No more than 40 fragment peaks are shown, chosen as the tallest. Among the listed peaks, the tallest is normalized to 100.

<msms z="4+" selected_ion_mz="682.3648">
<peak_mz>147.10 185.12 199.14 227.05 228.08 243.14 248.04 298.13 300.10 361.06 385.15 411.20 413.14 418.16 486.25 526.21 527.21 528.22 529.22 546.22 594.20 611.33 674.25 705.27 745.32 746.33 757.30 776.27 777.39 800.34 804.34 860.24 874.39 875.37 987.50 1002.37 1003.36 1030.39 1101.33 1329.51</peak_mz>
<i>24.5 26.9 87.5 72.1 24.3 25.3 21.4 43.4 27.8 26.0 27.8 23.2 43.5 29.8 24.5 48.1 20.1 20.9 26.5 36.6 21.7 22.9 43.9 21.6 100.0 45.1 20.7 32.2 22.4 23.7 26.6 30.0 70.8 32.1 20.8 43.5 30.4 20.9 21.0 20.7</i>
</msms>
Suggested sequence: LLALDIVSQYHSQEAALEAQQTAVK
Match probability: 0.90
PTMs: none
Elemental formula: C120H196N32O40
Matched intensity: 64%
Bond coverage: 12 of 24
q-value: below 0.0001
Observed mass: 2725.430 Da
Annotation: y1 (147.10); a2 (199.14); b2 (227.05); b3 (298.13); y3-NH3 (300.10); b4 (411.20); b8^2 (413.14); y4 (418.16); b5 (526.21); b5 iso1 (527.21); y5-H2O (528.22); y5-NH3 (529.22); y5 (546.22); a6 (611.33); y6 (674.25); y7 (745.32); y7 iso1 (746.33); y8 (874.39); y8 iso1 (875.37); y9 (987.50); y20^2 (1101.33)

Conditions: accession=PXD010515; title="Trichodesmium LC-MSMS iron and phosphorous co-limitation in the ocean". The sample was obtained from Trichodesmium erythraeum IMS101. Sample details: strain: IMS101. The protease used was trypsin. The instrument used was Orbitrap Fusion. Fragment tolerance: 0.5 m/z.